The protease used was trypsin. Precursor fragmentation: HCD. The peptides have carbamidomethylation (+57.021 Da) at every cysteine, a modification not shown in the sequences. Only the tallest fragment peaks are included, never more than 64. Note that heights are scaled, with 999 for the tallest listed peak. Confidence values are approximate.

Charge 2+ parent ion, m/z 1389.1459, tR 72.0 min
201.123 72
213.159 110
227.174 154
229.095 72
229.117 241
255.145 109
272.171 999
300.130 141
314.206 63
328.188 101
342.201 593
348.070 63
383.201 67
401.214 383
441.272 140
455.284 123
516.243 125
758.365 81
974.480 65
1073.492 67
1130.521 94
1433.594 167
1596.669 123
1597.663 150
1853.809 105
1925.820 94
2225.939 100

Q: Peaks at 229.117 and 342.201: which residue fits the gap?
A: A residue mass of 113.084, that of leucine or isoleucine (L/I), matches the observed gap of 113.084.

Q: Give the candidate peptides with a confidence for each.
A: IDILVNNAAEQYE(+14.02)CGSVEEIDEPR
Match confidence: 0.85
Competing matches: something unlisted - 0.15

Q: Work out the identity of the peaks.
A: 201.123: a_2; 213.159: int LV; 227.174: int IL; 229.117: b_2; 255.145: y_2-NH3; 272.171: y_2; 300.130: int NNA; 314.206: a_3; 342.201: b_3; 383.201: y_3-H2O; 401.214: y_3; 441.272: int DILV; 455.284: b_4; 516.243: y_4; 758.365: y_6; 1073.492: y_9; 1130.521: y_10; 1433.594: y_12; 1596.669: y_13; 1597.663: y_13 isotope; 1853.809: y_15